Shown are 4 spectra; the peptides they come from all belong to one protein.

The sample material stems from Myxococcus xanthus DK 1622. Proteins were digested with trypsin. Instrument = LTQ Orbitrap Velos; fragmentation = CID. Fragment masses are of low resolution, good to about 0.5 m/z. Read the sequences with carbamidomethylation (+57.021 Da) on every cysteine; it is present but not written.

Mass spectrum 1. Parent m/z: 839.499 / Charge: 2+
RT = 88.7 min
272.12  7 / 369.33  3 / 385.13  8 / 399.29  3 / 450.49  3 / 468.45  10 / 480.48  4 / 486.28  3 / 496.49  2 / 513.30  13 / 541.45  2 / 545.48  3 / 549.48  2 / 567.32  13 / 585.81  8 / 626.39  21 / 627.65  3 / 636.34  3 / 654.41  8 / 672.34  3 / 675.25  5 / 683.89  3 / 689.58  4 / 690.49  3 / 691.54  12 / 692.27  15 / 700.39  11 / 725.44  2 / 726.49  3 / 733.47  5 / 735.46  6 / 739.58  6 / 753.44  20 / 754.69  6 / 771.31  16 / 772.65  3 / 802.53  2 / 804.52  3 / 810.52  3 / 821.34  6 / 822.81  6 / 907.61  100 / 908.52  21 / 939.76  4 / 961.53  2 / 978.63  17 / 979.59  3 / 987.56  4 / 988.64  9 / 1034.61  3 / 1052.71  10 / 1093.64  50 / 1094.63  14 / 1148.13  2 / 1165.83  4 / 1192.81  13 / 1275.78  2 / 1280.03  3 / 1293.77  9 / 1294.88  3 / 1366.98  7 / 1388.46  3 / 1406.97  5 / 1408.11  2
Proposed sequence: LVVSSVDAPALLQLPR (confident)
Ion assignments: y2 (272.12), y3 (385.13), b4 (399.29), b5 (486.28), y4 (513.30), b6-H2O (567.32), y5 (626.39), a7 (672.34), y13 2+ (683.89), b7 (700.39), y14 2+ (733.47), y6 (739.58), b8-H2O (753.44), b8 (771.31), y7 (810.52), y8 (907.61), y8 13C (908.52), y9-NH3 (961.53), y9 (978.63), y9 13C (979.59), b11-H2O (1034.61), b11 (1052.71), y10 (1093.64), y10 13C (1094.63), b12 (1165.83), y11 (1192.81), b13-H2O (1275.78), b13 (1293.77), b13 13C (1294.88), b14 (1406.97), b14 13C (1408.11)

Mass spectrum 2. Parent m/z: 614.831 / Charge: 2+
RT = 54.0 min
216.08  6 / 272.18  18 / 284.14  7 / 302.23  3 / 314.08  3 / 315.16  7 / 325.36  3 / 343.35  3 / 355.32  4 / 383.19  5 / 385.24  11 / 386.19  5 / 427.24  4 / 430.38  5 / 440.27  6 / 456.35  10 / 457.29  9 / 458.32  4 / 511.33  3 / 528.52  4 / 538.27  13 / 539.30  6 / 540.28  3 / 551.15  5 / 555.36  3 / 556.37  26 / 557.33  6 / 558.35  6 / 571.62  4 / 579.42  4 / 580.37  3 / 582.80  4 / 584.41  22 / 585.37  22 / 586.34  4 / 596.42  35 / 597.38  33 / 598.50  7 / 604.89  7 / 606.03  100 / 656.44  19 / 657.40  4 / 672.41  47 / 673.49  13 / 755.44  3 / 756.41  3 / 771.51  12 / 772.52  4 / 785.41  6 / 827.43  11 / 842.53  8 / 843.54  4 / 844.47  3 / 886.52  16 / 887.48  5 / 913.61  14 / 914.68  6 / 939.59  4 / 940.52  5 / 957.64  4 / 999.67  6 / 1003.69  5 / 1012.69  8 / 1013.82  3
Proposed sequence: QTITEAEALPR (confident)
Ion assignments: y2 (272.18), a3 (315.16), b3 (343.35), y3 (385.24), b4-NH3 (427.24), y4 (456.35), b5-H2O (555.36), b5-NH3 (556.37), b5-NH3 13C (557.33), y5 (585.37), y5 13C (586.34), prec-H2O 2+ (606.03), y6 (656.44), y6 13C (657.40), b7-H2O (755.44), b7-NH3 (756.41), y7 (785.41), b8-NH3 (827.43), b8 (844.47), y8 (886.52), y8 13C (887.48), b9-H2O (939.59), b9-NH3 (940.52), b9 (957.64), y9 (999.67)

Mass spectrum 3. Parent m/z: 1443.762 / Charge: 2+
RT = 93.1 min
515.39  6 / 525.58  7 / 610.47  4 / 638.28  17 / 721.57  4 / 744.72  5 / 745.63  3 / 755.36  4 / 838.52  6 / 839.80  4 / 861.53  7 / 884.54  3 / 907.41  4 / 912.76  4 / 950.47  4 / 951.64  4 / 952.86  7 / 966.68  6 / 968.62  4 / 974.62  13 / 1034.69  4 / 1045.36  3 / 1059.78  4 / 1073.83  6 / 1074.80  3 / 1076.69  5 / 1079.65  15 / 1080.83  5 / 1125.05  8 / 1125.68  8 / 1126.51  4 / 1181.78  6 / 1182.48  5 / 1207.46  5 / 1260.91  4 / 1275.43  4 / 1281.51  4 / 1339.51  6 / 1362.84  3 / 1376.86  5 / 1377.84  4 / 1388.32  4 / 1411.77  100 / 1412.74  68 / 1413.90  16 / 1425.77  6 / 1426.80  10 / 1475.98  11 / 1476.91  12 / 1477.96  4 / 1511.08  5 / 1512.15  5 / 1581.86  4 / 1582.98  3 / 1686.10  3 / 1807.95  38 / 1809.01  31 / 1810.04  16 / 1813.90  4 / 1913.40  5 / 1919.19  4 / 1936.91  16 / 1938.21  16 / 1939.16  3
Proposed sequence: LPQWLPSQEPEAVPLQVLSGSDATPAR (confident)
Ion assignments: y5 (515.39), a5 (610.47), b5 (638.28), y9 (861.53), b8 (950.47), y10 (974.62), y11 (1073.83), y11 13C (1074.80), y21 2+ (1076.69), b9 (1079.65), b9 13C (1080.83), y23 2+ (1181.78), b12 (1376.86), b12 13C (1377.84), y14 (1411.77), y14 13C (1412.74), b13 (1475.98), b13 13C (1476.91), y15 (1511.08), y15 13C (1512.15), y16 (1581.86), y16 13C (1582.98), b15 (1686.10), y18 (1807.95), y18 13C (1809.01), b16 (1813.90), y19-H2O (1919.19), y19 (1936.91)

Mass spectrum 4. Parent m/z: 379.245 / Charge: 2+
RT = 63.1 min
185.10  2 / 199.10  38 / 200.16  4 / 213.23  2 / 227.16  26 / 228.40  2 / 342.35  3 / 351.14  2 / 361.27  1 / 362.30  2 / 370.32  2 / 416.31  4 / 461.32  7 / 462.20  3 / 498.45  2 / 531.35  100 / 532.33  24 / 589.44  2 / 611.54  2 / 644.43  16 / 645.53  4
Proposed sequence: LLDGVLK (confident)
Ion assignments: a2 (199.10), b2 (227.16), prec-H2O 2+ (370.32), y4 (416.31), y5 (531.35), y5 13C (532.33), b6 (611.54), y6 (644.43), y6 13C (645.53)

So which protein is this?
Tetratricopeptide repeat protein (MXAN_0945, Q1DDR7).

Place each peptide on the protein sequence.
LLDGVLK (142-148), QTITEAEALPR (571-581), LVVSSVDAPALLQLPR (723-738), LPQWLPSQEPEAVPLQVLSGSDATPAR (739-765).

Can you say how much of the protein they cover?
Of the 914 residues in the protein, the peptides cover 61, or 7%.